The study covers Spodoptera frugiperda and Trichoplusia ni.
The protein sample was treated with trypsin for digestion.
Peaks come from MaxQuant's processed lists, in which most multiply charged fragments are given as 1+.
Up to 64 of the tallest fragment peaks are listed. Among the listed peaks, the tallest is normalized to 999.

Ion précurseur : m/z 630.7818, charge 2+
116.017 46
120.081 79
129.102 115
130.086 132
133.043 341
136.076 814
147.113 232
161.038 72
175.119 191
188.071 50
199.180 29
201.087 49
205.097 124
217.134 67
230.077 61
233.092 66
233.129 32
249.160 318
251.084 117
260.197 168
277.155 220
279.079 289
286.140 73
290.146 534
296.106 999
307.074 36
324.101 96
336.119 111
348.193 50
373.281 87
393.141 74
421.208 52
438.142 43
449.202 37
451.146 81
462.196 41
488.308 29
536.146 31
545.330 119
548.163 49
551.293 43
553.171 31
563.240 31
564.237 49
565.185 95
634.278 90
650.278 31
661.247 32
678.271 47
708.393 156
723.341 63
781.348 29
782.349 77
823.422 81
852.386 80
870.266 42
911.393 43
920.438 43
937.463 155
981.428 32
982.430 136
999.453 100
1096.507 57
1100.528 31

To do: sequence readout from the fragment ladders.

Neutral precursor mass: 1259.549 Da, from m/z 630.7818 at charge 2+.

y series, read from the C-terminus, starting from water plus a proton (19.018):
y1 147.113: +128.095 = K
y2 260.197: +113.084 = L/I
y3 373.281: +113.084 = L/I
y4 488.308: +115.027 = D
y5 545.330: +57.022 = G
y6 708.393: +163.063 = Y
y7 823.422: +115.029 = D
y8 937.463: +114.041 = N
y9 1100.528: +163.065 = Y
Remainder from the last y ion to MH+: 160.03 = C(+57.02)

b series, reading in from the N-terminus, initial value a proton (1.007):
b2 324.101: +323.094 = maybe C(+57.02) + Y; order not shown
b3 438.142: +114.041 = N
b4 553.171: +115.029 = D

Peptide match C(+57.02)YNDYGDIIK; calc. mass 1259.549 Da. The ladders do not distinguish L from I.

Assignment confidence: 99%
What each peak is:
129.102 y1-18
130.086 y1-17
133.043 a1
136.076 Y immonium
147.113 y1
230.077 ND internal
260.197 y2
286.140 GDI internal
296.106 a2
324.101 b2
336.119 DYG internal
373.281 y3
393.141 YND internal
438.142 b3
449.202 YGDI internal
451.146 DYGD internal
488.308 y4
536.146 b4-17
545.330 y5
553.171 b4
708.393 y6
823.422 y7
870.266 b7-18
920.438 y8-17
937.463 y8
1100.528 y9